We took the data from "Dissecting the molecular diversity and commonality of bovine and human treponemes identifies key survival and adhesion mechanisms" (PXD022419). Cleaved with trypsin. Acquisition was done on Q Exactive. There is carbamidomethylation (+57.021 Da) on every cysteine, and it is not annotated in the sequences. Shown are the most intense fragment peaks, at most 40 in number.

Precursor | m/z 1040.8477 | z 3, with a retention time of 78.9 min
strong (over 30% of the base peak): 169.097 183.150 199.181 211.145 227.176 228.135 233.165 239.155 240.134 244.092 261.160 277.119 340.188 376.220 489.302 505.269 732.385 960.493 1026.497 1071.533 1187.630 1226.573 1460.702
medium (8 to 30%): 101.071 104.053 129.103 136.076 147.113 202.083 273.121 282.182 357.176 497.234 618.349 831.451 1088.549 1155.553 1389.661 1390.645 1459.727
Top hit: IITDSMNEMASGAVQISNAVQEVNEITQK (strong, 90%)
Modifications: none | Molecular formula: C129H218N36O49S2 | Mass error: +3.1 ppm | Share of listed intensity explained: 46% | Bond coverage: 11 of 28 | Precursor neutral mass: 3119.521 Da | Residues whose order the peaks leave open: T3-I16, S17-A19, T27-Q28
Peak identities: {"y(3)": 376.220, "a(2)": 199.181, "y(6)": 732.385, "y(8)": 960.493, "b(2)": 227.176, "y(4)": 489.302, "y(10)": 1187.630, "int(GAV)": 228.135, "y(9)-NH3": 1071.533, "int(SNA)": 273.121, "int(VQE)": 357.176, "y(9)": 1088.549, "y(1)": 147.113, "immonium Q": 101.071, "y(7)": 831.451, "immonium M": 104.053, "y(1)-H2O": 129.103, "y(5)": 618.349, "y(13)": 1459.727}